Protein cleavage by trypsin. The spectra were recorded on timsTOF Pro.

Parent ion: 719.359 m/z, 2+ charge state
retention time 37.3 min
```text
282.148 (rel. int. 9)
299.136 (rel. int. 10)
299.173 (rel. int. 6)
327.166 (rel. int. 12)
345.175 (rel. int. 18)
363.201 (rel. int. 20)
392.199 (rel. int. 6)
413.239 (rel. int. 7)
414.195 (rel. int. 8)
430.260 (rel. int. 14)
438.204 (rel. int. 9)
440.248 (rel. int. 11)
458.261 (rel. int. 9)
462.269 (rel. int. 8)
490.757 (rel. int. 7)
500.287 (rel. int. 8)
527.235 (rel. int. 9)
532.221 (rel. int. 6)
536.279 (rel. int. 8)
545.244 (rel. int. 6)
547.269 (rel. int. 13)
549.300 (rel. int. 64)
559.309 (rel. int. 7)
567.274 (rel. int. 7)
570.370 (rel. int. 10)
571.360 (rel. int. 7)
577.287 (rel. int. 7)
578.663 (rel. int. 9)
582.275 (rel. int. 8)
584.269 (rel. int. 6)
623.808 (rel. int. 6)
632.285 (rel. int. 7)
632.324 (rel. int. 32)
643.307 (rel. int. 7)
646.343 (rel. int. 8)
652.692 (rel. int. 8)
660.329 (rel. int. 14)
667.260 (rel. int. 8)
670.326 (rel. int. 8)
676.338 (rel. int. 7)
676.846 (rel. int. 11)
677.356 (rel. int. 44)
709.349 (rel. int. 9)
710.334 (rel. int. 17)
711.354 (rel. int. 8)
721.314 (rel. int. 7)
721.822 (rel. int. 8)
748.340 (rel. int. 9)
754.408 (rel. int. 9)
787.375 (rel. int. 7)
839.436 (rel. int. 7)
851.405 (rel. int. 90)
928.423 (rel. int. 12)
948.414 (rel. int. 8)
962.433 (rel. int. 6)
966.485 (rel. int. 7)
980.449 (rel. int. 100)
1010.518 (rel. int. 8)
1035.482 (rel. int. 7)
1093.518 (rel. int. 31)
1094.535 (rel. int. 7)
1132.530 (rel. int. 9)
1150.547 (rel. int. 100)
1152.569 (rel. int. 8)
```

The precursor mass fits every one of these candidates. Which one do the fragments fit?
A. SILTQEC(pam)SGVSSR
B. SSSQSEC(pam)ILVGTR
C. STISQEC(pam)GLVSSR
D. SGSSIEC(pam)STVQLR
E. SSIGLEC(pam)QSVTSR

E - SSIGLEC(pam)QSVTSR.

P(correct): 99%
Ion assignments: y3 363.201 | y4 462.269 | y5 549.300 | y6 677.356 | y7 851.405 | y8 980.449 | y9 1093.518 | y9^2 547.269 | y10 1150.547 | y11^2 632.324 | b4 345.175 | b5 458.261 | y6-NH3 660.329 | y8-H2O 962.433 | y10-H2O 1132.530 | y10-NH3^2 567.274 | y11-NH3^2 623.808 | b4-H2O 327.166 | b5-H2O 440.248 | int(IGLE) 413.239